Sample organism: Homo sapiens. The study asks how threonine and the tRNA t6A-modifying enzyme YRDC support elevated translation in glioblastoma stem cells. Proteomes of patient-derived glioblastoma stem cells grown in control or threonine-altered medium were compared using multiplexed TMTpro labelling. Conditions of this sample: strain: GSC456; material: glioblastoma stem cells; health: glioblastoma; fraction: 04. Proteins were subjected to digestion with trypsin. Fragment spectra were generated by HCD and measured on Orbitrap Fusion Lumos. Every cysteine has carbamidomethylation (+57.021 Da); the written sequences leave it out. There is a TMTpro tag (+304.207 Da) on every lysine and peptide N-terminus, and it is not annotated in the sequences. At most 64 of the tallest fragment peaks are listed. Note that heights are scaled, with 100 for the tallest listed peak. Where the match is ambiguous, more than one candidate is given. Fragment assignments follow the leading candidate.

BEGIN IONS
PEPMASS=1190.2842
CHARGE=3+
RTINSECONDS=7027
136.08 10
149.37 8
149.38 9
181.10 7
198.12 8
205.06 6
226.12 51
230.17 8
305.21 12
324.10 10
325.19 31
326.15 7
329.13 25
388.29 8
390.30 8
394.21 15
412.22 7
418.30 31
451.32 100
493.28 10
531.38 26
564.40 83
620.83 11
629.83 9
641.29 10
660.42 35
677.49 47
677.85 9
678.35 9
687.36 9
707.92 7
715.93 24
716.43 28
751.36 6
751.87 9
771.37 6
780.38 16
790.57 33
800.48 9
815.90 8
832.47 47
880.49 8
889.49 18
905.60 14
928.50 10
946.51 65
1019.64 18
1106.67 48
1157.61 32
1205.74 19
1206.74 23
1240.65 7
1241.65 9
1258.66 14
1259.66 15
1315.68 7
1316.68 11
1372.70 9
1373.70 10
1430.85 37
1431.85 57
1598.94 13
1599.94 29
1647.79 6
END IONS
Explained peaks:
ion	m/z
y1 +K	451.32
y2 +L	564.40
y3 +L	677.49
y4 +L	790.57
y5 +D	905.60
y6 +N	1019.64
y7 +S	1106.67
y8 +V	1205.74
y10 +PQ	1430.85
y10^2+	715.93
y12 +PA	1598.94
b1 +L	418.30
b2 +L	531.38
b3 +E	660.42
b5 +GD	832.47
b6 +G	889.49
b7 +G	946.51
b9 +PN	1157.61
b10 +T	1258.66
b11 +G	1315.68
b12 +G	1372.70
b15 +M(+15.99)GA	1647.79
b7-18	928.50
b10-18	1240.65
a1	390.30
PQ-28 internal	198.12
GM(+15.99) internal	205.06
PQ internal	226.12
YC internal	324.10
PQV internal	325.19
GGPN internal	326.15
CPA internal	329.13
PAPQ internal	394.21
PQVS internal	412.22
PAPQV internal	493.28
PQVSND internal	641.29
imm(Y)	136.08
tag ion	305.21
y10^2+ iso1	716.43
y8 iso1	1206.74
b10-18 iso1	1241.65
b10 iso1	1259.66
b11 iso1	1316.68
b12 iso1	1373.70
y10 iso1	1431.85
Peptide candidates:
1. LLEGDGGPNTGGM(+15.99)GAYCPAPQVSNDLLLK | 99%
Formula: C142[13C]14H252N36[15N]4O50S2
Theoretical neutral mass: 3567.8199 Da
Mass error: +3.1 ppm
Explained intensity: 86%
Backbone bonds with an ion: 21 of 28
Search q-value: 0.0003
From protein: Trifunctional purine biosynthetic protein adenosine-3 (GART, P22102)
Protein positions: 221-249
Taxon: Homo sapiens
Neutral mass: 3567.831 Da